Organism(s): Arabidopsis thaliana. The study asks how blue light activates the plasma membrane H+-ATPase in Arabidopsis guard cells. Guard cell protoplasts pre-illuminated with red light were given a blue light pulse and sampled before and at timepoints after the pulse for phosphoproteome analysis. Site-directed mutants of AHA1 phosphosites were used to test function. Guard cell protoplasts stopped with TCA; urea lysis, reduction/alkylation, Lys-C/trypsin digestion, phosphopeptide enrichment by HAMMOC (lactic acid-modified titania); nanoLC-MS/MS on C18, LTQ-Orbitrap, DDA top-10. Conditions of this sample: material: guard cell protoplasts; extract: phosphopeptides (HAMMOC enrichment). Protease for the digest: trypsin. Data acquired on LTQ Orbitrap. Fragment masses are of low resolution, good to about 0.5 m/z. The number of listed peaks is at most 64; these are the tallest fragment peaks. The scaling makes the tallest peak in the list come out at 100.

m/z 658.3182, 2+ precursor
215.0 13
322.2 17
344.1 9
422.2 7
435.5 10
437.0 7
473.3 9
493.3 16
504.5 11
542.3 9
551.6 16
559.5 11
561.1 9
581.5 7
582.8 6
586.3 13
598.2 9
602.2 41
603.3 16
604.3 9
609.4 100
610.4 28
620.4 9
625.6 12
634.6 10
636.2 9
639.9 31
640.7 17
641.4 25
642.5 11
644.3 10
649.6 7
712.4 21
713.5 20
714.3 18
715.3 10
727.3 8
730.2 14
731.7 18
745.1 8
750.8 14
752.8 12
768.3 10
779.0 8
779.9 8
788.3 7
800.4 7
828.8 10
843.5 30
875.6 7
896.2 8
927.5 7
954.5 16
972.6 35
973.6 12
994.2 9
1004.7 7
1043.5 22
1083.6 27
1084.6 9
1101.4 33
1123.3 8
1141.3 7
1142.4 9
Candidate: TLEELQS[Phospho]LFR
Estimated probability: 0.99
Elemental formula: C55H91N14O21P
Calculated mass: 1314.6221 Da
Error: -0.2 ppm
Share of listed intensity explained: 39%
Cleavages seen: 6 of 9
Measured neutral mass: 1314.622 Da
Fragment annotation: 322.2 = y2, 602.2 = y4, 730.2 = y5, 843.5 = y6, 422.2 = y6²⁺, 972.6 = y7, 1101.4 = y8, 215.0 = b2, 344.1 = b3, 473.3 = b4, 586.3 = b5, 1043.5 = b9-H3PO4, 609.4 = p-H3PO4²⁺, 603.3 = y4+i, 973.6 = y7+i